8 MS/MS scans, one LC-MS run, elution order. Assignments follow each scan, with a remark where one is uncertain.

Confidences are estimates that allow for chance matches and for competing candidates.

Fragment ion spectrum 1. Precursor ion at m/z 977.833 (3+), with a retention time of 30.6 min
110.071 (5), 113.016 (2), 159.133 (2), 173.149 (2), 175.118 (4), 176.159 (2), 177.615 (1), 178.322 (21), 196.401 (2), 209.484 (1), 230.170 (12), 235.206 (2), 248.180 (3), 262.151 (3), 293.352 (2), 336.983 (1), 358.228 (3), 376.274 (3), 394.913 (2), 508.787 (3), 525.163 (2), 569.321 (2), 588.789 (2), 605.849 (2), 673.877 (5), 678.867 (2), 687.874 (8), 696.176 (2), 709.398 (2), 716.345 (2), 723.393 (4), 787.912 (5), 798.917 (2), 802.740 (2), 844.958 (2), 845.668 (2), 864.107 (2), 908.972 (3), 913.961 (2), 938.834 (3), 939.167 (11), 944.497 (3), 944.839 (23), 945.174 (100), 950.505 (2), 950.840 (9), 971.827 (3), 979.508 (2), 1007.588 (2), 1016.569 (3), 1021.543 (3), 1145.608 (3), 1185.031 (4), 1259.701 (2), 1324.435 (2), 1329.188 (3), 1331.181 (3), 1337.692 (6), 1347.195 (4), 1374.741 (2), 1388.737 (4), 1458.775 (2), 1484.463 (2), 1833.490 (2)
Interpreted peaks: 945.174 = prec-H3PO4+++ isotope, 944.839 = prec-H3PO4+++, 230.170 = whole tag, 687.874 = b7++, 110.071 = imm(H), 787.912 = b9++, 175.118 = y1, 723.393 = b8++, 1145.608 = y8-H3PO4, 508.787 = y7-H3PO4++, 262.151 = y2, 944.497 = b12++, 358.228 = b1, 908.972 = b11++, 1016.569 = y7-H3PO4, 971.827 = prec-NH3+++, 678.867 = b7-H2O++, 1458.775 = y11-H3PO4, 1007.588 = b4, 1374.741 = b7
Interpretation: [TMT6plex]-QK[TMT6plex]YEETHAELEAS[Phospho]QK[TMT6plex]ESR at M+1 (0.95)
Modified residues: a TMT 6/10/11-plex tag on the N-terminus, a TMT 6/10/11-plex tag on K2, phosphorylation on S13 and a TMT 6/10/11-plex tag on K15 | Bonds covered: 9 of 17 | Protein match: Myosin-1 (Myh1, Q5SX40) | Measured neutral mass: 2930.477 Da (M+1 peak) | Order not shown by the fragments: K2-E4, E5-H7, L10-E11, S13-E16

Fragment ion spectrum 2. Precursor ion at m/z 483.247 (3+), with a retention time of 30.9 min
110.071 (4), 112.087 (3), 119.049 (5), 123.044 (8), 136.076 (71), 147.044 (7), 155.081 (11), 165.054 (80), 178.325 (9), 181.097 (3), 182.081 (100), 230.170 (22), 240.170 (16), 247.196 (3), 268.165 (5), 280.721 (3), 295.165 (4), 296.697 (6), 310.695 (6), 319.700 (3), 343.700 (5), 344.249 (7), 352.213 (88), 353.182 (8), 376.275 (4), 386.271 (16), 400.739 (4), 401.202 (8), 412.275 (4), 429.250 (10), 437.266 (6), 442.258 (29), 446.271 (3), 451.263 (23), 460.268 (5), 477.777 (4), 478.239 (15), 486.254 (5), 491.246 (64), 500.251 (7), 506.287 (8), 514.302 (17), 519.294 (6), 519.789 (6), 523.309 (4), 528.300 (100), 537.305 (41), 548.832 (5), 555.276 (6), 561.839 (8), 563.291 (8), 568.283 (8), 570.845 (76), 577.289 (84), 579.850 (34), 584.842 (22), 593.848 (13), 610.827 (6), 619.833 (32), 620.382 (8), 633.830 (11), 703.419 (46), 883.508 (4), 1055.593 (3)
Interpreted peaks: 182.081 = y1, 528.300 = b8-H3PO4++, 352.213 = b4-H3PO4++, 577.289 = b8++, 136.076 = imm(Y), 491.246 = b6-H2O++, 703.419 = b4-H3PO4, 451.263 = b6-H3PO4++, 230.170 = whole tag, 584.842 = b9-H3PO4++, 386.271 = b1, 633.830 = b9++, 155.081 = internal PG, 620.382 = b3, 353.182 = internal PTPG, 568.283 = b8-H2O++, 401.202 = b4++, 500.251 = b6++, 310.695 = b3++, 268.165 = internal PGI, 295.165 = y2, 110.071 = imm(H), 400.739 = b5-H3PO4++, 1055.593 = b8-H3PO4, 112.087 = imm(R-NH3)
Interpretation: [TMT6plex]-RPHT[Phospho]PTPGIY (0.99)
Modified residues: a TMT 6/10/11-plex tag on the N-terminus and phosphorylation on T4 | Bonds covered: 6 of 9 | Protein match: Transformer-2 protein homolog beta (Tra2b, P62996) | Measured neutral mass: 1446.719 Da | Order not shown by the fragments: P2-H3, P5-T6, P7-G8

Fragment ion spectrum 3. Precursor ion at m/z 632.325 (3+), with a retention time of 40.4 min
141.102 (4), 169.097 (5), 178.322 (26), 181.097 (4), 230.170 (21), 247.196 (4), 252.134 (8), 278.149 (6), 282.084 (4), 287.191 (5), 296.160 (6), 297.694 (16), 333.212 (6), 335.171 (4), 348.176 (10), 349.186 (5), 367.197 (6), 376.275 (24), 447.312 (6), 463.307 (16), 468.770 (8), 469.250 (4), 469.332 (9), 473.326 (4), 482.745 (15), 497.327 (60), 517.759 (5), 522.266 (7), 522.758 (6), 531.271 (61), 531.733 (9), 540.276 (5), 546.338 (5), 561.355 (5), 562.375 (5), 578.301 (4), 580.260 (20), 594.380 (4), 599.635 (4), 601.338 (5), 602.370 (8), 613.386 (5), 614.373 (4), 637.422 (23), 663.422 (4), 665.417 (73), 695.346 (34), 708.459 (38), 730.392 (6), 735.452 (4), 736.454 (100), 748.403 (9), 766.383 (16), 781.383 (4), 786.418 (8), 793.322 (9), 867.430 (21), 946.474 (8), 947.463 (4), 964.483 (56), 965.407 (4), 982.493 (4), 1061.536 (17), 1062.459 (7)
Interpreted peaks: 736.454 = b6, 665.417 = b5, 531.271 = y10-H3PO4++, 497.327 = b3, 964.483 = y9-H3PO4, 708.459 = a6, 695.346 = y6-H3PO4, 637.422 = a5, 867.430 = y8-H3PO4, 230.170 = whole tag, 580.260 = y10++, 1061.536 = y10-H3PO4, 766.383 = y7-H3PO4, 482.745 = y9-H3PO4++, 348.176 = y6-H3PO4++, 469.332 = a3, 531.733 = y9++, 793.322 = y6, 1062.459 = y9, 367.197 = internal APPT, 278.149 = internal PPT-H2O, 296.160 = internal PPT, 169.097 = internal PA, 287.191 = b1, 965.407 = y8, 594.380 = b4, 469.250 = y4-H3PO4, 141.102 = internal PA-CO
Interpretation: [TMT6plex]-GPLPAAPPTAPERQPS[Phospho] (0.99)
Modified residues: a TMT 6/10/11-plex tag on the N-terminus and phosphorylation on S16 | Bonds covered: 8 of 15 | Protein match: Reticulon-4 (Rtn4, Q99P72) | Measured neutral mass: 1893.953 Da | Order not shown by the fragments: P2-L3, T9-A10, P11-S16

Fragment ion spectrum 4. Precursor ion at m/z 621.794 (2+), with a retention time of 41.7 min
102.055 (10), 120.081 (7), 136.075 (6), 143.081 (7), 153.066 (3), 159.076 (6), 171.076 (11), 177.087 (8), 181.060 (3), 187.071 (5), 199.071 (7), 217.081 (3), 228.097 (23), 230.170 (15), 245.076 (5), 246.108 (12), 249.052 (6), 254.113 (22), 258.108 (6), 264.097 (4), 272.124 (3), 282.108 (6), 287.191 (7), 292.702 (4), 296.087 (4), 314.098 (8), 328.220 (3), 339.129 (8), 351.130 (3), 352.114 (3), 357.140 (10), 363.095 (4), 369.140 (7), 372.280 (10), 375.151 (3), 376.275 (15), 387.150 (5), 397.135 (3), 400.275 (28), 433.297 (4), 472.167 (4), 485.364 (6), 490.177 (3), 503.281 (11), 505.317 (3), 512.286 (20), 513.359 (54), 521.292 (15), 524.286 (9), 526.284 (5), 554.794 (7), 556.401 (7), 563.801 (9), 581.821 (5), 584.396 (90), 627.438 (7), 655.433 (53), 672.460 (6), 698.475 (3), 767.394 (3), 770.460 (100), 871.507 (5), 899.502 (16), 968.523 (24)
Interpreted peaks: 770.460 = b6, 584.396 = b4, 513.359 = b3, 655.433 = b5, 400.275 = b2, 968.523 = b8-H3PO4, 899.502 = b7, 230.170 = whole tag, 246.108 = y3-H3PO4, 372.280 = a2, 102.055 = imm(E), 177.087 = y2, 556.401 = a4, 287.191 = b1, 143.081 = internal AA, 627.438 = a5, 485.364 = a3, 258.108 = internal AAD, 159.076 = y2-H2O, 871.507 = a7, 387.150 = internal AADE, 245.076 = internal DE, 187.071 = internal AD, 375.151 = y4-H3PO4, 490.177 = y5-H3PO4, 217.081 = internal DE-CO
Interpretation: [TMT6plex]-GILAADES[Phospho]TG (0.95)
Modified residues: a TMT 6/10/11-plex tag on the N-terminus and phosphorylation on S8 | Bonds covered: 8 of 9 | Measured neutral mass: 1241.573 Da | Order not shown by the fragments: T9-G10

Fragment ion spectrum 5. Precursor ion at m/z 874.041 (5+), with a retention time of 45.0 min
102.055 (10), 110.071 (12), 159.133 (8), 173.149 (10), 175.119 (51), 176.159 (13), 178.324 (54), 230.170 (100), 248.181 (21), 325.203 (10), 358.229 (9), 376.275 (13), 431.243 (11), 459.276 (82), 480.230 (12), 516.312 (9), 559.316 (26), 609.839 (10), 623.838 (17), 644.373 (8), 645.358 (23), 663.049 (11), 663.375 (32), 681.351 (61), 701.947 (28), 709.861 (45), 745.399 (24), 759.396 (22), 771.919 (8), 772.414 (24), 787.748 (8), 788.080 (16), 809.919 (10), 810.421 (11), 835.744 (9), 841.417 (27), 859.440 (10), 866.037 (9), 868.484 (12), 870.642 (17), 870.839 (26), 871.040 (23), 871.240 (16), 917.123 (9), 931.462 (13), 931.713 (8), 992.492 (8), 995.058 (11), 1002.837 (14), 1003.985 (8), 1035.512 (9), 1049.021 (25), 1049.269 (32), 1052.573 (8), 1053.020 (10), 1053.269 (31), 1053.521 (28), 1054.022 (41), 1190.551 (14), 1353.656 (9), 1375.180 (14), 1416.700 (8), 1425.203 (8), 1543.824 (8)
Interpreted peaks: 230.170 = whole tag, 459.276 = b4++, 681.351 = b8++, 175.119 = y1, 709.861 = b9++, 663.375 = y13+++, 870.839 = prec-NH3^5 isotope, 559.316 = b6++, 772.414 = y11++, 645.358 = y5, 871.040 = prec-NH3^5 2nd isotope, 759.396 = b10++, 870.642 = prec-NH3^5, 623.838 = b7++, 788.080 = y16+++ isotope, 871.240 = prec-NH3^5 3rd isotope, 810.421 = b11++ isotope, 809.919 = b11++, 102.055 = imm(E), 516.312 = y4, 358.229 = b1, 787.748 = y16+++, 1425.203 = y21++, 1416.700 = y21-NH3++, 1543.824 = y11
Interpretation: [TMT6plex]-QK[TMT6plex]SDAEEDGVTGSQDEEDSK[TMT6plex]PK[TMT6plex]AEEDEILN[Deamidated]R (0.85)
Modified residues: a TMT 6/10/11-plex tag on the N-terminus, a TMT 6/10/11-plex tag on K2, a TMT 6/10/11-plex tag on K20, a TMT 6/10/11-plex tag on K22 and deamidation on N30 | Bonds covered: 14 of 30 | Protein match: Calnexin (Canx, P35564) | Measured neutral mass: 4365.169 Da | Order not shown by the fragments: K2-D4, A5-E6, G12-D15, E16-D18, S19-K20, P21-D26, I28-N30

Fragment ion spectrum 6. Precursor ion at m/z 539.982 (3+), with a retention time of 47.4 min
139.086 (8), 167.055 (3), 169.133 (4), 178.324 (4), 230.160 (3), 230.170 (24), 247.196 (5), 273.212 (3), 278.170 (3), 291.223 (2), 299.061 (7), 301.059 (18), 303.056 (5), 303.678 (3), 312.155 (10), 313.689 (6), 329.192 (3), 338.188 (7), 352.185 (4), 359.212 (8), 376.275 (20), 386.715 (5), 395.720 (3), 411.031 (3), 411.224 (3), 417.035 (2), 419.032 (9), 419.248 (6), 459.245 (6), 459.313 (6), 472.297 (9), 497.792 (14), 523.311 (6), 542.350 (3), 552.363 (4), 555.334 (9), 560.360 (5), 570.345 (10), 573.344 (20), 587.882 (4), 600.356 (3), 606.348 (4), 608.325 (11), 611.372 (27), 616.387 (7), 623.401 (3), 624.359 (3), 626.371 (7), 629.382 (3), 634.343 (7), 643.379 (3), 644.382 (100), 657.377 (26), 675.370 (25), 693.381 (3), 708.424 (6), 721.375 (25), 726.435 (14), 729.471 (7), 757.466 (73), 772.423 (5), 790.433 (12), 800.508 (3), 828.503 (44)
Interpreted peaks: 644.382 = b4, 757.466 = b5, 828.503 = b6, 675.370 = y4-H2O, 230.170 = whole tag, 376.275 = y1, 573.344 = b3, 726.435 = y5-CH4SO, 790.433 = y5, 472.297 = b2, 555.334 = b3-H2O, 359.212 = b1, 616.387 = a4, 729.471 = a5, 626.371 = b4-H2O, 338.188 = y4-H2O++, 523.311 = y2, 459.313 = y2-CH4SO, 772.423 = y5-H2O, 560.360 = y3-CH4SO, 386.715 = y5-H2O++, 606.348 = y3-H2O, 693.381 = y4, 629.382 = y4-CH4SO, 624.359 = y3, 800.508 = a6, 395.720 = y5++, 303.678 = y3-H2O++
Interpretation: [TMT6plex]-EITALAPS[Dehydrated]TM[Oxidation]K[TMT6plex] (0.75); else [TMT6plex]-EITALAPST[Dehydrated]M[Oxidation]K[TMT6plex] (0.15)
Measured neutral mass: 1616.924 Da

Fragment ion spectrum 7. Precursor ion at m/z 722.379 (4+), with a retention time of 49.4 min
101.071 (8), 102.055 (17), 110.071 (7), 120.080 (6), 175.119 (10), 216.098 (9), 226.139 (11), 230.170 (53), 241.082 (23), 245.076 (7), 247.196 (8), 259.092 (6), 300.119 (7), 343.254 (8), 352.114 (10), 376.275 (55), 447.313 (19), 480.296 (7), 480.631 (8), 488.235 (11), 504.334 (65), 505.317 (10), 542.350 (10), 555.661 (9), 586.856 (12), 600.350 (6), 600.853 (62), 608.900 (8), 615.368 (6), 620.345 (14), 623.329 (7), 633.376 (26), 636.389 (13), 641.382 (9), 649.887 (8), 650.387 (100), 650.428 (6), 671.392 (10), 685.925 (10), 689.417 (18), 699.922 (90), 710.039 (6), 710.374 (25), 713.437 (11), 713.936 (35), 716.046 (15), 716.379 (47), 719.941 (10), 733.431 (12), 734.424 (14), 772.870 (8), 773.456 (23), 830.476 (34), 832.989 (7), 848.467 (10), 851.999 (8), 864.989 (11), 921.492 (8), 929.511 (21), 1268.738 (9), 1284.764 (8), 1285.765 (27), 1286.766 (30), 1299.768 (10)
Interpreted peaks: 650.387 = b7++, 699.922 = b8++, 504.334 = y3, 600.853 = b6++, 376.275 = y1, 230.170 = whole tag, 830.476 = b10++, 633.376 = y4, 773.456 = b9++, 447.313 = y2, 102.055 = imm(E), 734.424 = y5, 1299.768 = b7, 848.467 = y6, 641.382 = b7-H2O++, 216.098 = internal NT, 101.071 = imm(Q), 615.368 = y4-H2O, 120.080 = imm(F)
Interpretation: [TMT6plex]-VK[TMT6plex]EQQEVVFNC[Methylthio]EVNTEGAK[TMT6plex] at M+2 (0.75); else [TMT6plex]-VK[TMT6plex]EQQEVVFN[Deamidated]C[Methylthio]EVNTEGAK[TMT6plex] at M+1 (0.15); else [TMT6plex]-VK[TMT6plex]EQQEVVFNC[Methylthio]EVN[Deamidated]TEGAK[TMT6plex] at M+1 (0.10)
Protein match: Titin (Ttn, A2ASS6) | Measured neutral mass: 2885.487 Da (M+2 peak)

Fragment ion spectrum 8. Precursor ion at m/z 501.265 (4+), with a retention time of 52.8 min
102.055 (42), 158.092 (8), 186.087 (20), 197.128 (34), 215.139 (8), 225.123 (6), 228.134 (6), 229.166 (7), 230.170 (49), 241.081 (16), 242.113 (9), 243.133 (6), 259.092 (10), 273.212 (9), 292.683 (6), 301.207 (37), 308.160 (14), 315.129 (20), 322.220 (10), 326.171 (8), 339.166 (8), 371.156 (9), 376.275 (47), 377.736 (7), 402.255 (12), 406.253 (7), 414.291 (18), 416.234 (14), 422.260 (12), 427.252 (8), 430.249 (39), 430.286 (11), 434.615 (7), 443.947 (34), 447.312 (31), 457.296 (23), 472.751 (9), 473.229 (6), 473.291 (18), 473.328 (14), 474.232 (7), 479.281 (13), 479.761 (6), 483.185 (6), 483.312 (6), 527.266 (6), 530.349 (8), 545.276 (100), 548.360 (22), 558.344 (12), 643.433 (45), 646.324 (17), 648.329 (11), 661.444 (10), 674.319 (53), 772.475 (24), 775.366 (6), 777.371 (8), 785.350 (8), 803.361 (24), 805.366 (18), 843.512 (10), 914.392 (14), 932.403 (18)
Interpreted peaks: none
Interpretation: no reliable match
Measured neutral mass: 2001.031 Da

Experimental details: Species of origin: Mus musculus. The study asks how the natural compound Corylin delays aging in mice, using proteome, phosphoproteome and lysine acetylome profiling of quadriceps, kidney and liver from male and female mice. Young, aged, and aged Corylin-treated mice are compared, with samples multiplexed by TMT 10-plex labeling alongside a pooled reference channel. These runs are the phosphoproteome part. Recorded for this sample: strain: C57BL/6J; material: quadriceps muscle; extract: TiO2 phosphopeptide enrichment (acetyl-lysine flow-through); sex: female; mixed groups: young, aged, aged + Corylin, pooled reference. Enzyme: trypsin. Note that the instrument was Orbitrap Fusion Lumos.